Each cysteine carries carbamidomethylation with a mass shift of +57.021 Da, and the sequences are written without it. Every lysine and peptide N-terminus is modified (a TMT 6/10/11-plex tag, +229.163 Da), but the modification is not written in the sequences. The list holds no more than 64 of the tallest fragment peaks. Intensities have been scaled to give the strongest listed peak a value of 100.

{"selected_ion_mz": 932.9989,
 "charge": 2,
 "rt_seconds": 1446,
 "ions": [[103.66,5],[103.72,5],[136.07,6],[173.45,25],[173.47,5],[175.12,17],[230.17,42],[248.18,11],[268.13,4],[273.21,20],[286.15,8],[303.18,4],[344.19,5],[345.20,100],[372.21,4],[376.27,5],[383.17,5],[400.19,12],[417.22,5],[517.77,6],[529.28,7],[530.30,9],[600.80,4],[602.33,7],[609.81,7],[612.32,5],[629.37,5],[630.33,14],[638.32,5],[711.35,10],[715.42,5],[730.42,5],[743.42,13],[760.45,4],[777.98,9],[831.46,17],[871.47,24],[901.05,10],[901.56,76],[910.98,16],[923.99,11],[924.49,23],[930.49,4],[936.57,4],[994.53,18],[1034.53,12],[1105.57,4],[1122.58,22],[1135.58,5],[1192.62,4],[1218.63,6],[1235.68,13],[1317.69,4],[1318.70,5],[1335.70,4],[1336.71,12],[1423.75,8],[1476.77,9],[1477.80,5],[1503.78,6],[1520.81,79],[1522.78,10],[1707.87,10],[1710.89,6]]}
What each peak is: 136.07 = Imm-Y; 175.12 = y1; 230.17 = whole tag; 286.15 = y2-NH3; 303.18 = y2; 345.20 = b1; 400.19 = y3-NH3; 417.22 = y3; 529.28 = b3; 530.30 = y4; 602.33 = a4; 612.32 = b4-H2O; 629.37 = y5; 630.33 = b4; 715.42 = a5; 730.42 = y6; 743.42 = b5; 831.46 = y7; 871.47 = b6; 923.99 = p-H2O 2+; 924.49 = p-NH3 2+; 994.53 = y8; 1034.53 = b7; 1105.57 = y9-NH3; 1122.58 = y9; 1135.58 = b8; 1218.63 = b9-H2O; 1235.68 = y10; 1317.69 = b10-H2O; 1318.70 = b10-NH3; 1335.70 = b10; 1336.71 = y11; 1423.75 = y12; 1503.78 = y13-NH3; 1520.81 = y13
Best match: DPSTLQYTTVINQR (very high, 99%)
Elemental formula: C78[13C]4H134N21[15N]O27 | Precursor neutral mass: 1863.983 Da

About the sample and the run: The sample comes from Arabidopsis thaliana. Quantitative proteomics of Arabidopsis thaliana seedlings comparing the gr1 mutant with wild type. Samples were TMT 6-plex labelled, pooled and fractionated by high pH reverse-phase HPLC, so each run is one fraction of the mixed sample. Sample conditions: material: seedling. Proteolysis: trypsin. Instrument = Q Exactive; fragmentation = HCD.